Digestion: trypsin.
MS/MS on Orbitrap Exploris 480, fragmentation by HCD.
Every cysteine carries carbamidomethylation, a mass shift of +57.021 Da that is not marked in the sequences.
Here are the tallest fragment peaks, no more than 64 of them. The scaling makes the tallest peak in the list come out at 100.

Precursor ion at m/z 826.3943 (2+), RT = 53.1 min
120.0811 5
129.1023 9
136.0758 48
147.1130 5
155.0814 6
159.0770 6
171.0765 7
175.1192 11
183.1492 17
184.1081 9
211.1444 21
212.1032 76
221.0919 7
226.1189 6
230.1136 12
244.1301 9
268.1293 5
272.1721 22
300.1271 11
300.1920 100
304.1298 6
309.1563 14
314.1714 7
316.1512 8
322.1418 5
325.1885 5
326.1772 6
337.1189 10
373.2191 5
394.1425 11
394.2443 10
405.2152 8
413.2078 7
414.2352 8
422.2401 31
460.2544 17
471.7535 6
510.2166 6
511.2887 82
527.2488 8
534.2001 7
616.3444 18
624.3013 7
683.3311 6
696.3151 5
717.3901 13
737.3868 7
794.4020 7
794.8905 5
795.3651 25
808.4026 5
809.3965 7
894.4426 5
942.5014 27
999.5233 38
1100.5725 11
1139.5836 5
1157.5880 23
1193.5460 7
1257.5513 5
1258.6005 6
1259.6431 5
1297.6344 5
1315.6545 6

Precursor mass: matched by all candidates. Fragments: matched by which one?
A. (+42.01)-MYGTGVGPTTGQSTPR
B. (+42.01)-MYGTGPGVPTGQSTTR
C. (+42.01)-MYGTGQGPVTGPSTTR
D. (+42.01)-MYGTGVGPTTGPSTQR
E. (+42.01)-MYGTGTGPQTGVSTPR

Result: E, (+42.01)-MYGTGTGPQTGVSTPR. The b and y ions that match come to 9 for A, 6 for B, 6 for C, 6 for D and 14 for E.

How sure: 99%
Identified fragments: {"y1": 175.1192, "y2": 272.1721, "y3": 373.2191, "y4": 460.2544, "y6": 616.3444, "y7": 717.3901, "y9": 942.5014, "y9(2+)": 471.7535, "y10": 999.5233, "y11": 1100.5725, "y12": 1157.5880, "y14": 1315.6545, "b2": 337.1189, "b3": 394.1425, "y12-H2O": 1139.5836, "b5-H2O": 534.2001, "internal-GVS-H2O": 226.1189, "internal-GVS": 244.1301, "internal-YGT-H2O": 304.1298, "internal-YGT": 322.1418, "imm(Y)": 136.0758}